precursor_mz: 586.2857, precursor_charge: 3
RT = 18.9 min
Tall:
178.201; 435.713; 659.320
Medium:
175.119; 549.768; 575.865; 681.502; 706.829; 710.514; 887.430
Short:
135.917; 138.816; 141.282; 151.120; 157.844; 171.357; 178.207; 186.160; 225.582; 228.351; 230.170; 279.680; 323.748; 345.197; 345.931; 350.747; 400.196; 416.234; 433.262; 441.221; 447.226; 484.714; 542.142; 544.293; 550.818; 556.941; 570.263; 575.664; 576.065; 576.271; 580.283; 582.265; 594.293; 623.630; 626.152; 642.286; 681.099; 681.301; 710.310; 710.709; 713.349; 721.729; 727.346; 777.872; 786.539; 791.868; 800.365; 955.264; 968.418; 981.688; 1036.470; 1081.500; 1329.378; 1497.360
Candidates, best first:
1. (tmt)-DAQDLDSGREHER (0.99)
Calculated mass: 1755.8339 Da
Explained intensity: 41%
Bonds covered: 9 of 12
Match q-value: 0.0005
Source protein: RUN and FYVE domain-containing protein 1 (Rufy1, Q8BIJ7)
Species: Mus musculus
Order not shown by the fragments: L5-D6, S7-R9
Marked peaks:
| m/z | ion |
|---|---|
| 435.713 | y_7++ |
| 659.320 | b_4 |
| 887.430 | b_6 |
| 549.768 | y_9++ |
| 706.829 | y_12++ |
| 175.119 | y_1 |
| 441.221 | y_3 |
| 345.197 | b_1 |
| 484.714 | y_8-NH3++ |
| 580.283 | precursor-H2O+++ |
| 727.346 | b_11++ |
| 968.418 | y_8-NH3 |
| 791.868 | b_12++ |
| 570.263 | y_4 |
| 230.170 | cleaved tag |
| 416.234 | b_2 |
| 594.293 | b_9++ |
| 544.293 | b_3 |
| 1081.500 | y_9-NH3 |

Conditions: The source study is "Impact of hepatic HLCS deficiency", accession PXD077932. Species of origin: Mus musculus. Liver lysed in 8 M urea/TEAB, digested with LysC and trypsin, TMT 10-plex labelled, basic pH reverse-phase fractionation into 24 fractions, each run 2 h on Easy nLC 1200 with Orbitrap Fusion Lumos, HCD MS2. Proteins were proteolysed with trypsin. Acquisition: HCD on Orbitrap Fusion Lumos.